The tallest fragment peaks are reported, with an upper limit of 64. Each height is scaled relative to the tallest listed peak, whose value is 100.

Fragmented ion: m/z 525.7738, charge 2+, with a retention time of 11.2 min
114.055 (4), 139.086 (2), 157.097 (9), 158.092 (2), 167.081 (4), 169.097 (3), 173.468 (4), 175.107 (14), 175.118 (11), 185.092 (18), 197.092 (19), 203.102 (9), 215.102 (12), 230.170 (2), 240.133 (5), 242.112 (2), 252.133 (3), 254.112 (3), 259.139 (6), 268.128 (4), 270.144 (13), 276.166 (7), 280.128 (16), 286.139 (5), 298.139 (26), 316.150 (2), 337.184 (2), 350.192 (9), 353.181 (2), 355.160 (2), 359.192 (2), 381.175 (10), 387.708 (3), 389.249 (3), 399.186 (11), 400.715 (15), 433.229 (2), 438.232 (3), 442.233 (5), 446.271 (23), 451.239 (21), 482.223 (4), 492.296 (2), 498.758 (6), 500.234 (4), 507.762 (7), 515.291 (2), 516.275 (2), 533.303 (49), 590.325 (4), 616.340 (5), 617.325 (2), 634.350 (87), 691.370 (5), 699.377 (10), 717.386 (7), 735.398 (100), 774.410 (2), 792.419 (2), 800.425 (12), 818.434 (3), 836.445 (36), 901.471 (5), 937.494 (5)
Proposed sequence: [Acetyl]-ATTTTSGLTR [0.99]
Modifications: acetylation on the N-terminus
Formula: C42H75N13O18
Calculated monoisotopic mass: 1049.5353 Da
Mass error: -2.1 ppm
Share of listed intensity explained: 69%
Cleavages seen: 9 of 9
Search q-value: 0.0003
Source protein: Vacuolar protein sorting-associated protein 74 (CTHT_0017380, G0S2I8)
Protein positions: 2-11
Taxon: Chaetomium thermophilum
Neutral mass: 1049.533 Da
Peak assignments: b1 (114.055) | y1-NH3 (158.092) | int TT-CO (175.107) | y1 (175.118) | int TT-H2O (185.092) | b2-H2O (197.092) | int TT (203.102) | b2 (215.102) | y2-NH3 (259.139) | y2 (276.166) | b3-H2O (298.139) | b3 (316.150) | int TSGL (359.192) | y3 (389.249) | b4-H2O (399.186) | y4 (446.271) | b5-H2O (500.234) | y5-H2O (515.291) | y5-NH3 (516.275) | y5 (533.303) | y6-H2O (616.340) | y6-NH3 (617.325) | y6 (634.350) | y7-H2O (717.386) | y7 (735.398) | y8-H2O (818.434) | y8 (836.445) | y9 (937.494)

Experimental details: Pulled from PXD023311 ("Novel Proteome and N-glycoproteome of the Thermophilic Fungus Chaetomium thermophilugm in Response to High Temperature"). Organism of origin: Thermochaetoides thermophila. Recorded for this sample: strain: CGMCC 3.17990; material: mycelium; medium: CCM medium; time: 3 days growth; temperature: 30, 50 and 55 °C mixed in one TMT set; fraction: 7. Cleaved with trypsin. Spectra were recorded on Q Exactive Plus using HCD fragmentation.